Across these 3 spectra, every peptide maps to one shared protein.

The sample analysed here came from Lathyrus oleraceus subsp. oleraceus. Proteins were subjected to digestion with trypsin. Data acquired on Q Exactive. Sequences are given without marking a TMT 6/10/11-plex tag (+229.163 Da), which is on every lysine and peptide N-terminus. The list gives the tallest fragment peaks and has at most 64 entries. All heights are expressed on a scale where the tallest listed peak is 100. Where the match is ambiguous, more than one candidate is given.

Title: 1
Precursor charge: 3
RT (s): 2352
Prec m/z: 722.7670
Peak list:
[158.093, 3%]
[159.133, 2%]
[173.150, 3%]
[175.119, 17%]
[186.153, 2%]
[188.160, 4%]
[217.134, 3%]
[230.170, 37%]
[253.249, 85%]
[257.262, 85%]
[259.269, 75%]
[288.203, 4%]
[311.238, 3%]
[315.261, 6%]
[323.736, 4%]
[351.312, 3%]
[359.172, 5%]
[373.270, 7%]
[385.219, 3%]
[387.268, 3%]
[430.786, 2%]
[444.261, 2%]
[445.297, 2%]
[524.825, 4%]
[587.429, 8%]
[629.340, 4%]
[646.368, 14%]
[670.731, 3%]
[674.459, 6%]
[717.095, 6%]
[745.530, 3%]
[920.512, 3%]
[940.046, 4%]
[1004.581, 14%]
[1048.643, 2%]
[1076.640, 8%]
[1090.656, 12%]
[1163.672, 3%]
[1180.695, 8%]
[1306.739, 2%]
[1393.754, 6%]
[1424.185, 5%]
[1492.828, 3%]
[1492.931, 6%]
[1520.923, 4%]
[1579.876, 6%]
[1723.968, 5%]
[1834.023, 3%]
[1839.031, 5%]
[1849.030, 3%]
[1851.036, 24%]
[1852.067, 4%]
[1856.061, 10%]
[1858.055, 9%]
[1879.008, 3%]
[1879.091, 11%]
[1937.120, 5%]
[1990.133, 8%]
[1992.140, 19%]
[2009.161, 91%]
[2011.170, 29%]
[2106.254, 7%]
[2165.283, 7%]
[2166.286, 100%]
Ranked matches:
1. KSVSSESKPFNLR, 99%
Fragment annotation: 158.093 -> y1-NH3+ | 175.119 -> y1+ | 230.170 -> intact tag | 288.203 -> y2+ | 385.219 -> y3-NH3+ | 387.268 -> b3++ | 430.786 -> b4++ | 587.429 -> b1+ | 629.340 -> y5-NH3+ | 646.368 -> y5+ | 674.459 -> b2+ | 717.095 -> precursor-NH3+++ | 745.530 -> a3+ | 940.046 -> b11++ | 1048.643 -> a6+ | 1076.640 -> b6+ | 1090.656 -> y7+ | 1163.672 -> b7+ | 1306.739 -> y9+ | 1393.754 -> y10+ | 1492.828 -> y11+ | 1492.931 -> a8+ | 1520.923 -> b8+ | 1579.876 -> y12+ | 1879.091 -> b11+ | 2166.286 -> precursor+

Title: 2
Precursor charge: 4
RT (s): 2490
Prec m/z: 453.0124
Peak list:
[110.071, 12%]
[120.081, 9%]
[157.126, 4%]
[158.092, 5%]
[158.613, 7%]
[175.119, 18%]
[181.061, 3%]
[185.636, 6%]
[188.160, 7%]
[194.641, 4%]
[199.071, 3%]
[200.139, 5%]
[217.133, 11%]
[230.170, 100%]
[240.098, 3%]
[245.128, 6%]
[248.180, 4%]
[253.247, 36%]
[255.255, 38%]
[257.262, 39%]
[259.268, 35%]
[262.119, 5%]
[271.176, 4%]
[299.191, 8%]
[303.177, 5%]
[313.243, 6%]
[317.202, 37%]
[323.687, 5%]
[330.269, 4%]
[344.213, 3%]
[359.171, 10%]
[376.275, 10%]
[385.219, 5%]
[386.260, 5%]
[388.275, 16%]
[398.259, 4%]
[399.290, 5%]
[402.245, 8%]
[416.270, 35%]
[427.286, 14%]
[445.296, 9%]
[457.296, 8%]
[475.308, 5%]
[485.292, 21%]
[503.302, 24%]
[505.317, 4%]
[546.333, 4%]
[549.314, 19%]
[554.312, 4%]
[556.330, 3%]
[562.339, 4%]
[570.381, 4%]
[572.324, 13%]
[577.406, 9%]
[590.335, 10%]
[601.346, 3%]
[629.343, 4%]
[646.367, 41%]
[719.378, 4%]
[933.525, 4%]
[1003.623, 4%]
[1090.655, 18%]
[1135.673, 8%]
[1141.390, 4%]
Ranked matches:
1. SVSSESKPFNLR, 99%
Fragment annotation: 120.081 -> immonium F | 158.092 -> y1-NH3+ | 175.119 -> y1+ | 217.133 -> internal-PF-CO | 230.170 -> intact tag | 245.128 -> internal-PF | 262.119 -> internal-FN | 271.176 -> y2-NH3+ | 317.202 -> b1+ | 323.687 -> y5++ | 359.171 -> internal-PFN | 385.219 -> y3-NH3+ | 388.275 -> a2+ | 398.259 -> b2-H2O+ | 402.245 -> y3+ | 416.270 -> b2+ | 427.286 -> internal-SK-H2O | 445.296 -> internal-SK | 475.308 -> a3+ | 485.292 -> b3-H2O+ | 503.302 -> b3+ | 549.314 -> y4+ | 562.339 -> a4+ | 572.324 -> b4-H2O+ | 590.335 -> b4+ | 601.346 -> y8-H2O++ | 629.343 -> y5-NH3+ | 646.367 -> y5+ | 719.378 -> b5+ | 1003.623 -> y6+ | 1090.655 -> y7+

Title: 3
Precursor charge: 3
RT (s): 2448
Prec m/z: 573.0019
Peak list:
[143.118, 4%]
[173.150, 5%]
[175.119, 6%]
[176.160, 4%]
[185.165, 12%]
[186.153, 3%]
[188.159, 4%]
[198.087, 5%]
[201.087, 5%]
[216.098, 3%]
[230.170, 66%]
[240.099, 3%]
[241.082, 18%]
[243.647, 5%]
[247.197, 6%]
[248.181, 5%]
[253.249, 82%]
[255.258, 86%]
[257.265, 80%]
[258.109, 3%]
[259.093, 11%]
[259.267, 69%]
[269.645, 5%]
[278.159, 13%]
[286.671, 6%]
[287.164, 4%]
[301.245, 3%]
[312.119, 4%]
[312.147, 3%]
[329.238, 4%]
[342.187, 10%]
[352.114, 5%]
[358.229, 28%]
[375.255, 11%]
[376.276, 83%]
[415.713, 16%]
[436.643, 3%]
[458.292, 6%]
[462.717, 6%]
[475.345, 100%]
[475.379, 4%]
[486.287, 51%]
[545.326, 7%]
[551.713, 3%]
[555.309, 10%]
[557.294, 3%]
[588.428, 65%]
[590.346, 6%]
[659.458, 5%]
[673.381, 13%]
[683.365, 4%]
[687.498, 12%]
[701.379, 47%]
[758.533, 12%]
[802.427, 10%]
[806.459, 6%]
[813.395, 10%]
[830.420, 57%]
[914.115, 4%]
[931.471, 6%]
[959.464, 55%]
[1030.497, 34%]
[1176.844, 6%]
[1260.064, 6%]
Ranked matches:
1. QQSQEEAVIVK, 99%
Fragment annotation: 198.087 -> internal-QS-H2O | 201.087 -> internal-EA | 216.098 -> internal-QS | 230.170 -> intact tag | 240.099 -> internal-QE-H2O | 241.082 -> internal-EE-H2O | 258.109 -> internal-QE | 259.093 -> internal-EE | 358.229 -> b1+ | 376.276 -> y1+ | 458.292 -> a2+ | 475.345 -> y2+ | 486.287 -> b2+ | 545.326 -> a3+ | 555.309 -> b3-H2O+ | 588.428 -> y3+ | 673.381 -> a4+ | 683.365 -> b4-H2O+ | 687.498 -> y4+ | 701.379 -> b4+ | 758.533 -> y5+ | 802.427 -> a5+ | 813.395 -> b5-NH3+ | 830.420 -> b5+ | 931.471 -> a6+ | 959.464 -> b6+ | 1030.497 -> b7+

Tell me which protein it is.
Cupin type-1 domain-containing protein (KIW84_056028, A0A9D4X1R0, Pisum sativum).

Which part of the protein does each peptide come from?
QQSQEEAVIVK (216-226), KSVSSESKPFNLR (245-257), SVSSESKPFNLR (246-257).

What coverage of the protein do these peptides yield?
24 out of 463 residues (5%).